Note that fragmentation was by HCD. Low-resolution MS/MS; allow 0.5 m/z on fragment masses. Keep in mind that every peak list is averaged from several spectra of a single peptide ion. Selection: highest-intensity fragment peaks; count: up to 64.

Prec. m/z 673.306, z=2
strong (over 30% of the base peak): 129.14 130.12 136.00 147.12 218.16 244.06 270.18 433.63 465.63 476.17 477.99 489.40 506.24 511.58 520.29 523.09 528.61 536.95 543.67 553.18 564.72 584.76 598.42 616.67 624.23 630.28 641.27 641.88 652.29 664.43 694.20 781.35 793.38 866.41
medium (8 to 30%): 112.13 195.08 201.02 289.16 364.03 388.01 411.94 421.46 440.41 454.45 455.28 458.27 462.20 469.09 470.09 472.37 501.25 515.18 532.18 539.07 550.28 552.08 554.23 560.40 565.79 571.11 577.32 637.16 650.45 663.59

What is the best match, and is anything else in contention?
[Acetyl]-ASSQHVEM[Oxidation]EAAK (99%)

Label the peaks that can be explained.
147.12 -> y1; 218.16 -> y2; 289.16 -> y3; 694.20 -> y6; 793.38 -> y7; 201.02 -> b2; 553.18 -> b5; 652.29 -> b6; 781.35 -> b7; 129.14 -> y1-H2O; 664.43 -> prec-H2O++; 554.23 -> b5 M+1

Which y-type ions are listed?
y1, y2, y3, y6 and y7.